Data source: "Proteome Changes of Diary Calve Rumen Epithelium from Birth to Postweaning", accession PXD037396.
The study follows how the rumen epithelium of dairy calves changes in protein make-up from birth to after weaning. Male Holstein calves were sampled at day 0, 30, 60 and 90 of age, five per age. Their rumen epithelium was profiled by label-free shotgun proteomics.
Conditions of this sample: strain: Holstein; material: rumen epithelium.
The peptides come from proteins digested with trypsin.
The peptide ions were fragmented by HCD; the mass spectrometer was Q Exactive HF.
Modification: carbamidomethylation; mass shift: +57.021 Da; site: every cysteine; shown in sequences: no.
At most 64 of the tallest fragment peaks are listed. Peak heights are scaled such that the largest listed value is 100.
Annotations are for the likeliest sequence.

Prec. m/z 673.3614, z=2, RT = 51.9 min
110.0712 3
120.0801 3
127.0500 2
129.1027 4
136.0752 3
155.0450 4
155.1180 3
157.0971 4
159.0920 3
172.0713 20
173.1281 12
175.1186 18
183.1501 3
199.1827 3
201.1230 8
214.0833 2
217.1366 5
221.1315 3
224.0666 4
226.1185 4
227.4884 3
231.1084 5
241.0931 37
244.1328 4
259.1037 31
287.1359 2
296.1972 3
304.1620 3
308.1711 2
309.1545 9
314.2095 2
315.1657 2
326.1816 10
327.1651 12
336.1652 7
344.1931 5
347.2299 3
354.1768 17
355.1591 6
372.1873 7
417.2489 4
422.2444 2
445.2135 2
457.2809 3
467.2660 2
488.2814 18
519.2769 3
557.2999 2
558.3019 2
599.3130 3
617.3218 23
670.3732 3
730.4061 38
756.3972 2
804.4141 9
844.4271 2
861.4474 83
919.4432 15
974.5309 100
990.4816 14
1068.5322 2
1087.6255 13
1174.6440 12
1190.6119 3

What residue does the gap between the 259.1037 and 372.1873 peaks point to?
The gap equals 113.0836 and corresponds to leucine or isoleucine (L/I), which has a residue mass of 113.0841.

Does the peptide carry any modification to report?
No, none to report.

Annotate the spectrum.
mz,ion
175.1186,y1 +R
304.1620,y2 +E
417.2489,y3 +L
488.2814,y4 +A
617.3218,y5 +E
730.4061,y6 +L
861.4474,y7 +M
974.5309,y8 +I
1087.6255,y9 +I
1174.6440,y10 +S
172.0713,b2 +GN
259.1037,b3 +S
372.1873,b4 +I
287.1359,y2-NH3
599.3130,y5-H2O
844.4271,y7-NH3
155.0450,b2-NH3
241.0931,b3-H2O
354.1768,b4-H2O
355.1591,b4-NH3
467.2660,b5-H2O
231.1084,a3
344.1931,a4
173.1281,SI-CO internal
201.1230,SI internal
296.1972,SII-H2O internal
314.2095,SII internal
315.1657,NSI internal
445.2135,MLEA internal

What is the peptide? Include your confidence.
GNSIIMLEALER, almost certain, 99%

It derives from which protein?
Small nuclear ribonucleoprotein G (SNRPG, Q3ZBL0), residues 64 to 75; number of other genes with the same peptide: 1.

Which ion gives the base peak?
The identity of the m/z 974.5309 peak is y8: the last 8 residues (IMLEALER), charge 1+.

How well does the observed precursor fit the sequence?
The theoretical m/z is 673.3608, which gives an error of +0.8 ppm.

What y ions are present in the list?
y1, y2, y3, y4, y5, y6, y7, y8, y9 and y10.